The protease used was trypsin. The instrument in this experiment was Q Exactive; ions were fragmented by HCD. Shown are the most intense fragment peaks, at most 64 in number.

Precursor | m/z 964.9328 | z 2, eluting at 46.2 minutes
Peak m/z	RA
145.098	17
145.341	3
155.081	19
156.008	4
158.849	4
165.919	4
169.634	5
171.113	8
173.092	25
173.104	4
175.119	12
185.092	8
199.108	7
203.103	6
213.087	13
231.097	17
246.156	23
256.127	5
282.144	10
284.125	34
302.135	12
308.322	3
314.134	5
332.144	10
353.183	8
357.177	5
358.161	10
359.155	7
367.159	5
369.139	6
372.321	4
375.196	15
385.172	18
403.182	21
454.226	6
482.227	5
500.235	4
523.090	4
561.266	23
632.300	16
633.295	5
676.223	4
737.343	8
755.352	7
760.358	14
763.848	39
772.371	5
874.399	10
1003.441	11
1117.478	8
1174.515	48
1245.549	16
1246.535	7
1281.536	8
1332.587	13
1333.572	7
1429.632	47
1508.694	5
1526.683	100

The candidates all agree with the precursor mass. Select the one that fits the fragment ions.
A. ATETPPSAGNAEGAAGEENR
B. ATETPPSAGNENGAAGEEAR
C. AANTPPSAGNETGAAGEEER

B (ATETPPSAGNENGAAGEEAR). Compare the matched b and y ions: 14 for A, 20 for B and 1 for C.

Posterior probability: 99%
Fragment annotation: 145.098 a2; 155.081 b2-H2O; 171.113 TP-CO internal; 173.092 b2; 175.119 y1; 185.092 PS internal; 199.108 TP internal; 203.103 TE-CO internal; 213.087 TE-H2O internal; 231.097 TE internal; 246.156 y2; 256.127 PSA internal; 282.144 PPS internal; 284.125 b3-H2O; 302.135 b3; 314.134 TET-H2O internal; 332.144 TET internal; 353.183 PPSA internal; 375.196 y3; 385.172 b4-H2O; 403.182 b4; 482.227 b5-H2O; 500.235 b5; 561.266 y5; 632.300 y6; 737.343 b8-H2O; 755.352 b8; 760.358 y8; 763.848 y16^2; 874.399 y9; 1003.441 y10; 1117.478 y11; 1174.515 y12; 1245.549 y13; 1332.587 y14; 1429.632 y15; 1508.694 y16-H2O; 1526.683 y16